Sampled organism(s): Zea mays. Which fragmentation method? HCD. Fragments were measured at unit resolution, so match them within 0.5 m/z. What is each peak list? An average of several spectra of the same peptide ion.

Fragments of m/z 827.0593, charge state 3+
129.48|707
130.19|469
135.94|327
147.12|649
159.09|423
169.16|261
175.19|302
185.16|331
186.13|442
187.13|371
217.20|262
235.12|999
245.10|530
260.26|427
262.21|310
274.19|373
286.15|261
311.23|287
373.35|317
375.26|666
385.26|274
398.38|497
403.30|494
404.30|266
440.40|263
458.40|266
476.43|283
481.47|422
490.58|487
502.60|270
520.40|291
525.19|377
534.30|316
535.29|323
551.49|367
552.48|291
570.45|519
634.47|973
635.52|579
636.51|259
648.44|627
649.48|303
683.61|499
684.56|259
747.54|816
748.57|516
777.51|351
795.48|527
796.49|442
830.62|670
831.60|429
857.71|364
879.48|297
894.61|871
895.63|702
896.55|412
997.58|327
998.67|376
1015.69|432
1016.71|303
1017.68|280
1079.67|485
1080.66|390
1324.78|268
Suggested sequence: HPWNLM[Oxidation]TTSADEGQ[Deamidated]FLNM[Oxidation]LIK
Probability: 0.65
Competing matches: HPWNLM[Oxidation]TTSADEGQFLN[Deamidated]M[Oxidation]LIK, 0.30
The doubt is over which residue is modified.
Ions assigned, assuming the first: y1 147.12, W immonium 159.09, b2-H2O 217.20, b2 235.12, y2 260.26, y3 373.35, b6++ 398.38, b3-H2O 403.30, y4 520.40, b4 535.29, y5 634.47, b5 648.44, b5 iso1 649.48, y6 747.54, y6 iso1 748.57, b6 795.48, b7-NH3 879.48, y7 894.61, b8 997.58, y9 1080.66, y11 1324.78